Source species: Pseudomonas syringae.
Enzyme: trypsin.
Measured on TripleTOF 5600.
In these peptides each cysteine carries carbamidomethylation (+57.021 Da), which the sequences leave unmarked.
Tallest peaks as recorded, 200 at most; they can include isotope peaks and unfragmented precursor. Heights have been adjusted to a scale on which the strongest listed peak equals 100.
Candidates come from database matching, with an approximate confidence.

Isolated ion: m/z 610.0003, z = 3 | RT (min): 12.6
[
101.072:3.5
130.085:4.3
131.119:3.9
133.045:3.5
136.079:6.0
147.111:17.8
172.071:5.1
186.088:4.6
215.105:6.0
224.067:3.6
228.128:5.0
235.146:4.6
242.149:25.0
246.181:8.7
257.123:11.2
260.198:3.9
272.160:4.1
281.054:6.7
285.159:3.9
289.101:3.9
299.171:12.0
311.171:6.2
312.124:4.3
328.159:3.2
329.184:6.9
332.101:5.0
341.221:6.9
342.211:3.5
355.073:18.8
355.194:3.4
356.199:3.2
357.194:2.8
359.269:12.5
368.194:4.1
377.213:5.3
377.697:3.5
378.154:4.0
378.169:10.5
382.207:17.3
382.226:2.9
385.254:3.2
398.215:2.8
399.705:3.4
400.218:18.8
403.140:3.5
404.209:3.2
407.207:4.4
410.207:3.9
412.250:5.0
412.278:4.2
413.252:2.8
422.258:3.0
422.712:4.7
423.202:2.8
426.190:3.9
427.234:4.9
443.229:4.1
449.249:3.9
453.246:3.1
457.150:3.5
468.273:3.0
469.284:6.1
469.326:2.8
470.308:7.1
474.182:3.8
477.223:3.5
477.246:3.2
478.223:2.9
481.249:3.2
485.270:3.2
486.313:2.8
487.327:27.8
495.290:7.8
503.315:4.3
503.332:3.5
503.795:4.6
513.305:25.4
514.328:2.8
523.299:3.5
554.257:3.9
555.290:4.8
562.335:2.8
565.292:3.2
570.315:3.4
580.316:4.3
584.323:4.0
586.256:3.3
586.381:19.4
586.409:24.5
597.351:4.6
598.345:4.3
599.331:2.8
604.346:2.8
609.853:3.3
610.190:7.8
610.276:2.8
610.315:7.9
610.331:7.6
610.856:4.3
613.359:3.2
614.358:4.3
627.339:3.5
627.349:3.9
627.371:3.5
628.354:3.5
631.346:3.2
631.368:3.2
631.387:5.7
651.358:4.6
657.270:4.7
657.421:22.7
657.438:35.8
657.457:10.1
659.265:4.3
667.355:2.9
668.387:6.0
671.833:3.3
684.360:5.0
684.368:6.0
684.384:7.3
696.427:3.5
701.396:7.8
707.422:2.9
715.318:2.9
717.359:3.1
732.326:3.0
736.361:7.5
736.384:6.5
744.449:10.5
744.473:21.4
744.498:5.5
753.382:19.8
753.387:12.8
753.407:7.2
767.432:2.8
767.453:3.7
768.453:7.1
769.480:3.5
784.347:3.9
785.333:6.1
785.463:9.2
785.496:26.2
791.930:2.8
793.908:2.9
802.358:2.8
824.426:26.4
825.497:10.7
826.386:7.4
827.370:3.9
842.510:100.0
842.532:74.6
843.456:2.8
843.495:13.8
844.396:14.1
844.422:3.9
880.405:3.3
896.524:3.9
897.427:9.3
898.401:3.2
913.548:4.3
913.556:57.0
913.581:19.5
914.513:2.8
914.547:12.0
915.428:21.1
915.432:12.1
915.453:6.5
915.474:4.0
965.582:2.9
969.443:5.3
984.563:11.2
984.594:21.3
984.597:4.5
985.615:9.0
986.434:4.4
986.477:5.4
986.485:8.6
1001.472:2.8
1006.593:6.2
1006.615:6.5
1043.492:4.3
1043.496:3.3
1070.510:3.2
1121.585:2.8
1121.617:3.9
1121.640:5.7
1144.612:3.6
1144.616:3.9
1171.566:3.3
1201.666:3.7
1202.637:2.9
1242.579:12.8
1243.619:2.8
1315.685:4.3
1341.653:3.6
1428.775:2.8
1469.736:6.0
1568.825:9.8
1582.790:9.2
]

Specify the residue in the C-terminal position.
That is lysine (K).

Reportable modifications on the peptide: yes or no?
None.

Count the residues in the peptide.
The peptide has 18 residues.

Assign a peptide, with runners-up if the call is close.
IQSAINGCAAGQAVQLVK, probability 99%

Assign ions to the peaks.
y1 +K 147.111, y2 +V 246.181, y3 +L 359.269, y4 +Q 487.327, y5 +V 586.381, y6 +A 657.438, y7 +Q 785.496, y8 +G 842.510, y9 +A 913.548, y10 +A 984.594, y11 +C 1144.616, y13 +NG 1315.685, y14 +I 1428.775, y16++ +SA 793.908, b2 +IQ 242.149, b3 +S 329.184, b4 +A 400.218, b5 +I 513.305, b6 +N 627.349, b7 +G 684.368, b8 +C 844.396, b9 +A 915.432, b10 +A 986.477, b11 +G 1043.492, b12 +Q 1171.566, b13 +A 1242.579, b14 +V 1341.653, b15 +Q 1469.736, b16 +L 1582.790, y1-NH3 130.085, y7-NH3 768.453, y8-NH3 825.497, y9-NH3 896.524, y16-H2O 1568.825, b3-H2O 311.171, b4-H2O 382.207, b5-H2O 495.290, b8-H2O 826.386, b8-NH3 827.370, b9-H2O 897.427, b9-NH3 898.401, b10-NH3 969.443, NG internal 172.071, GQ internal 186.088, AGQ internal 257.123, SAI internal 272.160, AIN internal 299.171, NGC internal 332.101, VQL internal 341.221, NGCA internal 403.140, immonium Q 101.072, immonium C(cam) 133.045

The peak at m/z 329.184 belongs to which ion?
Peak at m/z 329.184, assigned b3: the first 3 residues (IQS), charge 1+.

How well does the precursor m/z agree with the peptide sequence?
The error is +6.4 ppm, given a calculated m/z of 609.9964.

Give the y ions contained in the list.
y1, y2, y3, y4, y5, y6, y7, y8, y9, y10, y11, y13, y14 and y16.

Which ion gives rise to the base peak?
That peak, m/z 842.510, is y8: the last 8 residues (GQAVQLVK), charge 1+.